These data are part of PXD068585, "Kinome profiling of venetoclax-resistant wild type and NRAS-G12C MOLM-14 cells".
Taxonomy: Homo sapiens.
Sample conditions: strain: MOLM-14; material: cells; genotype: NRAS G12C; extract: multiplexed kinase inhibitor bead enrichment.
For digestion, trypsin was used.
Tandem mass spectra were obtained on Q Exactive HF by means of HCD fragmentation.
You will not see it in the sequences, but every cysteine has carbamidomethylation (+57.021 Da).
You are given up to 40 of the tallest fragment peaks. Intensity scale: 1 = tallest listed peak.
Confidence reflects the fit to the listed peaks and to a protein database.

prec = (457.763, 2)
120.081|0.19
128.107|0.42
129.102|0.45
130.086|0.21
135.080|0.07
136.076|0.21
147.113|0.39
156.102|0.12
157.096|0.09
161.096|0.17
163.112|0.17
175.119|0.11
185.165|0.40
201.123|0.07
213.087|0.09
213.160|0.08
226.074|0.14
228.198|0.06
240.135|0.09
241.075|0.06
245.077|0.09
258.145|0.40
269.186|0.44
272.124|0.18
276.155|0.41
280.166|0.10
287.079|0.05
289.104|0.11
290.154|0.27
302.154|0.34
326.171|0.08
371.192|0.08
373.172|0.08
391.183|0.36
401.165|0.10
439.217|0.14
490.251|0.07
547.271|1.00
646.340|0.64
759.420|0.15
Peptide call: [Acetyl]-LLVGVDEK (fairly high)
Chemical formula: C41H71N9O14
Explained intensity: 71%
Cleavages seen: 7 of 7
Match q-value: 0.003
From protein: ATP-citrate synthase (ACLY, P53396)
Location: 152-159
Organism: Homo sapiens
Labelled peaks: y1 = 147.113; y2 = 276.155; y3 = 391.183; y4 = 490.251; y5 = 547.271; y6 = 646.340; y7 = 759.420; b1 = 156.102; b2 = 269.186; y1-H2O = 129.102; y1-NH3 = 130.086; y2-H2O = 258.145; y3-H2O = 373.172; a1 = 128.107; internal VG = 157.096; internal LV-CO = 185.165; internal LV = 213.160; internal DE = 245.077; internal GVD = 272.124; internal VGVD = 371.192; internal GVDE = 401.165